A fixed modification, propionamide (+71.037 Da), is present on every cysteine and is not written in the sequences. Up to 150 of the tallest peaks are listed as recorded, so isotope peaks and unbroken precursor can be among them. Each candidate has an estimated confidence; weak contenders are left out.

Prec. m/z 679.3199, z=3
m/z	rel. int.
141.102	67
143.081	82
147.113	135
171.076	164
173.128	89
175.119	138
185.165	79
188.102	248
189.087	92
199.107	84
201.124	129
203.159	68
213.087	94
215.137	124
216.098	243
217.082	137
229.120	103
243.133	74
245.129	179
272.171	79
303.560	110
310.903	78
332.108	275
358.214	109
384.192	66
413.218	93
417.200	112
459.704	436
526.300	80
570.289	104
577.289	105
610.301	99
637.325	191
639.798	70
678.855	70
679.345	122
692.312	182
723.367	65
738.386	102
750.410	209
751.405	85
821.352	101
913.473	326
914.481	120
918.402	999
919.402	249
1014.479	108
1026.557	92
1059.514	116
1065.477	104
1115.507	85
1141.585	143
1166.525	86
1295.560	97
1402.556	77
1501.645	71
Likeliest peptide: NTPAPFIETFPEDEEATK
Chance of being right: 99%
Mods: none; Monoisotopic mass: 2034.9422 Da; Mass error: -2.1 ppm; Explained intensity: 43%; Protein: Glutamate--cysteine ligase (GCLC, A0A3Q1MN33); Location: 218-235; Measured neutral mass: 2034.938 Da
Fragment matches: 147.113 -> y1, 188.102 -> a2, 216.098 -> b2, 358.214 -> PFI internal, 384.192 -> b4, 413.218 -> PAPF internal, 459.704 -> y8++, 526.300 -> PAPFI internal, 577.289 -> y5, 610.301 -> b6-H2O, 692.312 -> y6, 821.352 -> y7, 918.402 -> y8, 919.402 -> y8 M+1, 1065.477 -> y9, 1166.525 -> y10, 1295.560 -> y11
Further peaks fit a co-eluting peptide: SEDLYLYLGER, 2+, precursor 679.33. Ions: 175.119 -> y1, 217.082 -> b2, 332.108 -> b3, 750.410 -> y6, 913.473 -> y7, 1026.557 -> y8, 1141.585 -> y9

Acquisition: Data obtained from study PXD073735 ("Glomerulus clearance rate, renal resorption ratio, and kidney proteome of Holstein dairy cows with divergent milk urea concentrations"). Origin (species): Bos taurus. Recorded for this sample: strain: German Holstein; material: kidney cortex and medulla; medium: total mixed ration, 15% crude protein. Cleavage enzyme: trypsin. Source instrument: Q Exactive HF.